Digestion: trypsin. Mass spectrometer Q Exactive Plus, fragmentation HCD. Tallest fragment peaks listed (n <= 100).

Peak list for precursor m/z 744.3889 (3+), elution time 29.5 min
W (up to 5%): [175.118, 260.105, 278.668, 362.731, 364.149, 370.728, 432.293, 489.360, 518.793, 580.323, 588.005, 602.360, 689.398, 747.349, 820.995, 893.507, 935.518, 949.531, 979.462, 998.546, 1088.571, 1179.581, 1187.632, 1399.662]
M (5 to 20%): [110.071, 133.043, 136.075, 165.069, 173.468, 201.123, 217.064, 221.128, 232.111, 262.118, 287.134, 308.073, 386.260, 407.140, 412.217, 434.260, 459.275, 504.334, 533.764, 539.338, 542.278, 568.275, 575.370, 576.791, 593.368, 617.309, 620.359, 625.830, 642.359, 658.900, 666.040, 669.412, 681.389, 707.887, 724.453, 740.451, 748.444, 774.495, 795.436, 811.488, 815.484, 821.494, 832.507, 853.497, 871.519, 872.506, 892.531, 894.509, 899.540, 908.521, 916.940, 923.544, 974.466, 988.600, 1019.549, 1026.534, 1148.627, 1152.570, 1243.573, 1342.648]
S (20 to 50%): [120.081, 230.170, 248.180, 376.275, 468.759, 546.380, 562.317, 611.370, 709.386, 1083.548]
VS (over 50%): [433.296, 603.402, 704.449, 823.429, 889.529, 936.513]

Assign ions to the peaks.
- y1 +K[+229.1629], 376.275
- y2 +G, 433.296
- y3 +L, 546.380
- y4 +G, 603.402
- y5 +T, 704.449
- y6 +Q, 832.507
- y7 +G, 889.529
- y8 +V, 988.600
- y9 +C[+57.0215], 1148.627
- b2 +[+229.1629]-GF, 434.260
- b3 +Q, 562.317
- b4 +F, 709.386
- b5 +N, 823.429
- b6 +I, 936.513
- b7 +M[+15.9949], 1083.548
- b8 +C[+57.0215], 1243.573
- b9 +V, 1342.648
- b10 +G, 1399.662
- y6-NH3, 815.484
- y7-H2O, 871.519
- y7-NH3, 872.506
- b7-CH4SO, 1019.549
- b8-CH4SO, 1179.581
- a4, 681.389
- a5, 795.436
- a6, 908.521
- int. C[+57.0215]V-CO, 232.111
- int. C[+57.0215]V, 260.105
- int. FN, 262.118
- int. GQT, 287.134
- int. M[+15.9949]C[+57.0215], 308.073
- int. M[+15.9949]C[+57.0215]V, 407.140
- imm(F), 120.081
- imm(C(cam)), 133.043
- tag ion, 230.170

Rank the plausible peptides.
* [+229.1629]-GFQFNIM[+15.9949]C[+57.0215]VGQTGLGK[+229.1629] | probable, 90%

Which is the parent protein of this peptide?
Putative GTP binding protein (CTHT_0001700, G0RZ49, Chaetomium thermophilum), residues 32 to 47.

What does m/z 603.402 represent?
m/z 603.402 = y4; the last 4 residues (GLGK), charge 1+.

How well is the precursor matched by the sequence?
Compared with the calculated m/z (744.3954), the error amounts to -8.8 ppm.